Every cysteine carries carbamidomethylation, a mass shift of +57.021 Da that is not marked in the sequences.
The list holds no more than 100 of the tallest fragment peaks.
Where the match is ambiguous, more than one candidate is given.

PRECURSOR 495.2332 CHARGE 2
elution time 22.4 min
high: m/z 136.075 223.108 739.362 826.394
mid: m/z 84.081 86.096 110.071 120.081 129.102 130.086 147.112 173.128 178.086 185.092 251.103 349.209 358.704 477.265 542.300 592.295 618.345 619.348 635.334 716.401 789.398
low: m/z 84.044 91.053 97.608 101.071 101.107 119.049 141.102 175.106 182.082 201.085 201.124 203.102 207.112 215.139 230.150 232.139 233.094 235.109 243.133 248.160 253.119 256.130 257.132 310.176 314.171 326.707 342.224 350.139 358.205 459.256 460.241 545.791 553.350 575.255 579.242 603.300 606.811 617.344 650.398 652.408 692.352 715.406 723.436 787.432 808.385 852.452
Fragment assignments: 147.112 = y1; 248.160 = y2; 349.209 = y3; 477.265 = y4; 592.295 = y5; 739.362 = y6; 826.394 = y7; 251.103 = b2; 129.102 = y1-H2O; 130.086 = y1-NH3; 230.150 = y2-H2O; 459.256 = y4-H2O; 460.241 = y4-NH3; 808.385 = y7-H2O; 233.094 = b2-H2O; 223.108 = a2; 175.106 = int(TT-CO); 185.092 = int(TT-H2O); 203.102 = int(TT); 207.112 = int(SF-CO); 235.109 = int(SF); 84.044 = imm. Q-NH3; 84.081 = imm. K-NH3; 101.071 = imm. Q; 101.107 = imm. K; 120.081 = imm. F; 136.075 = imm. Y
Putative IDs:
- YSFDQTTK (99%)
Mods: none | Chemical formula: C44H64N10O16 | Monoisotopic mass: 988.4502 Da | Matched intensity: 62% | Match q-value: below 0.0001 | Taxon: Toxoplasma gondii

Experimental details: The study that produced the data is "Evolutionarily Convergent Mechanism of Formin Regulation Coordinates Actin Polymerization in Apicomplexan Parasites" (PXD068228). Species: Toxoplasma gondii ME49. Experimental condition: strain: ME49; extract: in-gel tryptic digest. Protease for the digest: trypsin. The instrument used was Orbitrap Eclipse.